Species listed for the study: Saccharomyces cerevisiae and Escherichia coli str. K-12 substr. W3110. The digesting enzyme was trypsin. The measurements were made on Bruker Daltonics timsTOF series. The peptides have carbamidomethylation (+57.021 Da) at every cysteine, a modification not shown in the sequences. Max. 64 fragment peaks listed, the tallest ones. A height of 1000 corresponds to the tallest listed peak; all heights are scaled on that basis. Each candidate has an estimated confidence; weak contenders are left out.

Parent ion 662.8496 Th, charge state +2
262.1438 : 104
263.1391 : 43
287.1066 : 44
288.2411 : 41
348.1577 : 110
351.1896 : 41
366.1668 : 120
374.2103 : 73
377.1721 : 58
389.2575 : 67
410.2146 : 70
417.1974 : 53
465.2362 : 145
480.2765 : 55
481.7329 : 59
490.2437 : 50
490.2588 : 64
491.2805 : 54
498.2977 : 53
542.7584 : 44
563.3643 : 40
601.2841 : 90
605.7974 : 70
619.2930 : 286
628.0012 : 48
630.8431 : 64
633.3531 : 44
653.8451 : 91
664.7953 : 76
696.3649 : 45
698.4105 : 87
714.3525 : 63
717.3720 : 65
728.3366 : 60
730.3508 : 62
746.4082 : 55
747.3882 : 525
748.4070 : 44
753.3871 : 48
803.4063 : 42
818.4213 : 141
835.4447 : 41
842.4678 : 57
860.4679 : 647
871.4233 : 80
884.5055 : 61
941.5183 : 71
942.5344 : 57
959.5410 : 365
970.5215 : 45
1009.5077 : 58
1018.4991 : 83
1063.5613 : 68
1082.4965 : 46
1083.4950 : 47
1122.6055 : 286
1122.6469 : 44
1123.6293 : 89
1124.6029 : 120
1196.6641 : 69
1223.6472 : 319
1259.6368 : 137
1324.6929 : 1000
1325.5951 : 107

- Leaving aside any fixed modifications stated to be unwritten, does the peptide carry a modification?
  Yep: deamidation on N9.

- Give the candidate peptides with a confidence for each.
  TTYVIKELN[Deamidated]DK 0.98

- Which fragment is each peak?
  prec 1324.69 | y7 860.47 | y6 747.39 | y8 959.54 | y10 1223.65 | y5 619.29 | y9 1122.61 | b4 465.24 | b7-NH3 818.42 | b3 366.17 | b3-H2O 348.16 | y2 262.14 | prec-H2O++ 653.85 | y5-H2O 601.28 | y8-H2O 941.52 | b9 1063.56 | y6-NH3 730.35 | y3 377.17 | y7-H2O 842.47 | y8++ 480.28 | y4 490.24 | YV internal 263.14 | b7 835.44

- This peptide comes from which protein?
  D-galactose/methyl-galactoside binding periplasmic protein MglB (mglB, P0AEE5, Escherichia coli), residues 182 to 192.